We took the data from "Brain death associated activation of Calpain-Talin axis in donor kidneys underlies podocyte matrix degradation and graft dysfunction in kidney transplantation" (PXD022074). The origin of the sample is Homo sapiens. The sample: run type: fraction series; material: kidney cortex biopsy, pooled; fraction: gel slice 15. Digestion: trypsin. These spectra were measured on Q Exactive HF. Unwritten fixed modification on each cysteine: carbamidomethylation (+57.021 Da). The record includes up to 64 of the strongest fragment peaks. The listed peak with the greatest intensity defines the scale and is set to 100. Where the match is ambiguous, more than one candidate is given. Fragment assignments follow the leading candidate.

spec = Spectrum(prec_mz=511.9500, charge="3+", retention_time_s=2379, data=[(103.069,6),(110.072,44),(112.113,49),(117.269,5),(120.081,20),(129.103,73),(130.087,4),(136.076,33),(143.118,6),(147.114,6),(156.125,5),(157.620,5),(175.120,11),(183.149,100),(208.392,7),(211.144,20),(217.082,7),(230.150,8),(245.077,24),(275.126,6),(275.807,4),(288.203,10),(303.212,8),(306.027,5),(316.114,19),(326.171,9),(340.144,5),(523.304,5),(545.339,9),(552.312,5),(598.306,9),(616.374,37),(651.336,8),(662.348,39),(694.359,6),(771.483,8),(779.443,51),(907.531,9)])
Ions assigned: 147.114 y1 +K, 303.212 y2 +R, 545.339 y4 +LE, 616.374 y5 +A, 779.443 y6 +Y, 907.531 y7 +K, 662.348 y11²⁺, 211.144 b2 +[+26.0157]-AL, 326.171 b3 +D, 694.359 b12²⁺, 129.103 y1-H2O, 130.087 y1-NH3, 183.149 a2, 217.082 int(DE-CO), 230.150 int(TK), 245.077 int(DE), 316.114 int(DEA), 136.076 imm Y
Peptide: [+26.0157]-ALDEATKYALERK
Probability: 85%
Alternatives: other (prob. 15%)
Monoisotopic mass: 1532.8199 Da | Bonds covered: 8 of 12 | Protein's organism: Homo sapiens | Observed mass: 1532.828 Da | Order not shown by the fragments: A1-L2, E4-T6, L10-E11